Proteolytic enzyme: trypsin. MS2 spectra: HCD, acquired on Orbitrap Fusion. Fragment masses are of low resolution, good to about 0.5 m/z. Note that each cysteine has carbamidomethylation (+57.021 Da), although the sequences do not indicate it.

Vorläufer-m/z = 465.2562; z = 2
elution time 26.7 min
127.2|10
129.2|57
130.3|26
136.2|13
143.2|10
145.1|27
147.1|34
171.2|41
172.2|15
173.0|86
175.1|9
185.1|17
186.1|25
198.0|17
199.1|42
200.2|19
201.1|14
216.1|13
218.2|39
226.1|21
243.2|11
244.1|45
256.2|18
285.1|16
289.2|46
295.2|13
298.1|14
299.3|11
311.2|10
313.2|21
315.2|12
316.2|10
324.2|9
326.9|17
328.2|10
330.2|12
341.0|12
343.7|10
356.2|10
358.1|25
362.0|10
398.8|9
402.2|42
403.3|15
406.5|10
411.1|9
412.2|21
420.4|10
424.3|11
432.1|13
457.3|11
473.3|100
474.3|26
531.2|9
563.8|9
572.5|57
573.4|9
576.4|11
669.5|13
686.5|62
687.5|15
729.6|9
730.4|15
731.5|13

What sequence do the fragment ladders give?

Precursor at m/z 465.2562 and 2+, hence neutral mass 928.498 Da.

y series, read from the C-terminus, beginning at water plus a proton (19.018):
y1 147.1: +128.1 = K/Q
y2 218.2: +71.1 = A
y3 289.2: +71.0 = A
y4 402.2: +113.0 = L/I
y5 473.3: +71.1 = A
y6 572.5: +99.2 = V
y7 686.5: +114.0 = N
MH+ - last y ion: 243.0 = tentatively D + K/Q, or E + N, or G + W, or R + S, order unknown

Stepping through the b ions from the N-terminus, beginning from a proton (1.007):
b2 173.0: +172.0 = tentatively A + T, or D + G, order unknown
b3 244.1: +71.1 = A
b4 358.1: +114.0 = N
b5 457.3: +99.2 = V

Together the steps give {172.0}ANVALAA(K/Q), with each open stretch written as its mass. I and L are not distinguished.

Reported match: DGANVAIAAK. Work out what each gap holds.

Gap 172.0 -> DG (172.048)
Total: 928.498 Da calculated, 928.498 Da from the precursor.

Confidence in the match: 99%
Peak identities: y1 +K (147.1); y2 +A (218.2); y3 +A (289.2); y4 +I (402.2); y5 +A (473.3); y6 +V (572.5); y7 +N (686.5); y7++ (343.7); b2 +DG (173.0); b3 +A (244.1); b4 +N (358.1); b5 +V (457.3); y1-H2O (129.2); b3-H2O (226.1); b4-NH3 (341.0); a2 (145.1); a3 (216.1); y4 isotope (403.3); y5 isotope (474.3); y6 isotope (573.4); y7 isotope (687.5)